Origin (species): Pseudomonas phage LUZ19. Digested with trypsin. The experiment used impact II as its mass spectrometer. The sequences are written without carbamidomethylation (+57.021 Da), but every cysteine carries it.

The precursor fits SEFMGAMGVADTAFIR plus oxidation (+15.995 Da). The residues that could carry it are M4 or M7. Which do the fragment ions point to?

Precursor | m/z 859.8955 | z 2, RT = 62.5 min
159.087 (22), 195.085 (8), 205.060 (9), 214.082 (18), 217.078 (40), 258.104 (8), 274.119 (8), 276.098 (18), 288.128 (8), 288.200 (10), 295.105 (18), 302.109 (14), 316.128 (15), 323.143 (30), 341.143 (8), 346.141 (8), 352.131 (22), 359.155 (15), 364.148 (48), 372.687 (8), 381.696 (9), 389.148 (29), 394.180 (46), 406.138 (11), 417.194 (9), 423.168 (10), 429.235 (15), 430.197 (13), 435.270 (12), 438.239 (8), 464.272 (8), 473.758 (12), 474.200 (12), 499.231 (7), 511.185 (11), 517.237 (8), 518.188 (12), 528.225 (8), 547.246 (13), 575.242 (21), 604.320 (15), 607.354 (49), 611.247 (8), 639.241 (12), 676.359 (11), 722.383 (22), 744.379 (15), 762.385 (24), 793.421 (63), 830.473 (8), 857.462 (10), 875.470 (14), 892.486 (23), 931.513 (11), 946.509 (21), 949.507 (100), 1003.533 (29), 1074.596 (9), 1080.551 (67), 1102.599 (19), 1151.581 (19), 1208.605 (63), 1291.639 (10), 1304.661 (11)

The signal assigned to y(10) at 1080.551, y(11) at 1151.581 and y(12) at 1208.605 is compatible with M4 and not with M7. The modification is on M4: SEFM(+15.99)GAMGVADTAFIR.

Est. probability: 99%
Peak identities: [(217.08, "b(2)"), (276.10, "internal M(+15.99)GA"), (288.20, "y(2)"), (346.14, "b(3)-H2O"), (352.13, "internal FM(+15.99)G"), (359.16, "internal ADTA"), (364.15, "b(3)"), (423.17, "internal FM(+15.99)GA"), (435.27, "y(3)"), (438.24, "y(8)-NH3++"), (511.19, "b(4)"), (575.24, "b(6)-CH4SO"), (607.35, "y(5)"), (611.25, "a(6)"), (639.24, "b(6)"), (722.38, "y(6)"), (793.42, "y(7)"), (875.47, "y(8)-NH3"), (892.49, "y(8)"), (949.51, "y(9)"), (1080.55, "y(10)"), (1151.58, "y(11)"), (1208.61, "y(12)"), (1291.64, "y(13)-CH4SO")]